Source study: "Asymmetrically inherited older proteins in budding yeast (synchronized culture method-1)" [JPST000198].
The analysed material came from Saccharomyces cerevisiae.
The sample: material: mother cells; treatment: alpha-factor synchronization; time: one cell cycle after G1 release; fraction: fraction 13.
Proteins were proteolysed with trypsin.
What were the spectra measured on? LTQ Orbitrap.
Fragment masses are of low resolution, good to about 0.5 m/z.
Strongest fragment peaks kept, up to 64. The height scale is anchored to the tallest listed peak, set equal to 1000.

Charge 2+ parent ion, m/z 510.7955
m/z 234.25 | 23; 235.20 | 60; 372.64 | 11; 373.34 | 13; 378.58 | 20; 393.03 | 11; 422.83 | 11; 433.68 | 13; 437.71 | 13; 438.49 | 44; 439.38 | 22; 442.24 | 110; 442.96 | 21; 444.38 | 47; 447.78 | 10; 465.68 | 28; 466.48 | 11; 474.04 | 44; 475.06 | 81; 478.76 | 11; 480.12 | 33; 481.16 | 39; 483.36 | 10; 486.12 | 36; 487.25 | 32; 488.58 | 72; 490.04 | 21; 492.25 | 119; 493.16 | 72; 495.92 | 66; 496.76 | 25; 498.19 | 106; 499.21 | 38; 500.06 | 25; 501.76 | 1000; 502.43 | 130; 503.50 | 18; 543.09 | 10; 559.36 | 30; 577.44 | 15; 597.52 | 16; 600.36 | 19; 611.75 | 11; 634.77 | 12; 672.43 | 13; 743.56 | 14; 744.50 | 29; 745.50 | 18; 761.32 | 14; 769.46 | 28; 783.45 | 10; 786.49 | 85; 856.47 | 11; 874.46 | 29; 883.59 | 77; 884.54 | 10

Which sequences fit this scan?
HPNIDALLK
Probability correct: 0.99

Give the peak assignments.
  444.38 y4
  786.49 y7 +NID
  883.59 y8 +P
  442.24 y8²⁺
  235.20 b2 +HP
  874.46 b8
  769.46 y7-NH3
  744.50 b7-NH3
  501.76 parent-H2O²⁺
  745.50 b7-NH3+i
  884.54 y8+i

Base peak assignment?
At m/z 501.76 the ion is parent-H2O²⁺, which denotes the whole peptide after loss of water.

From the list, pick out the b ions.
b2 and b8.